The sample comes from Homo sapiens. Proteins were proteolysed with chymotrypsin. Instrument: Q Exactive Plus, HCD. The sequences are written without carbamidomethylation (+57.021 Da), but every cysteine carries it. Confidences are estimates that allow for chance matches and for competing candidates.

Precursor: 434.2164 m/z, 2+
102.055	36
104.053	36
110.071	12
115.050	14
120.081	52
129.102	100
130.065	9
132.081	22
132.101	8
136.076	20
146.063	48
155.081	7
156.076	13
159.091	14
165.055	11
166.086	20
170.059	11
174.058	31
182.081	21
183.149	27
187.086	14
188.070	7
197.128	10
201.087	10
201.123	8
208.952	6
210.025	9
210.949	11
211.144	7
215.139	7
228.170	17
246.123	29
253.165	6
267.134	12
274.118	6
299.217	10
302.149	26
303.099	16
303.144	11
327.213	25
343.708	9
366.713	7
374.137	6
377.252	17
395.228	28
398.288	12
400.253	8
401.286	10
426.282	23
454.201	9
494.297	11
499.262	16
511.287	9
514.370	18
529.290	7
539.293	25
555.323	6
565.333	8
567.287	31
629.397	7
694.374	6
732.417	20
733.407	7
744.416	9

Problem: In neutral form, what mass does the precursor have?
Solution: 866.418 Da [(m/z − 1.00728) × 2].

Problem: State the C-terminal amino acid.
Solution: Phenylalanine, written F.

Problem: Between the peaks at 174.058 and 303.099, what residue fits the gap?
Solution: It works out to 129.041, which fits glutamate (E) (residue mass 129.043).

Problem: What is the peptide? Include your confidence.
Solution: [Acetyl]-MEAVKTF, 99%

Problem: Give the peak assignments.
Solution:
102.055 → imm(E)
104.053 → imm(M)
120.081 → imm(F)
146.063 → a1
166.086 → y1
174.058 → b1
267.134 → y2
303.099 → b2
374.137 → b3
395.228 → y3
400.253 → int. AVKT
494.297 → y4
565.333 → y5
694.374 → y6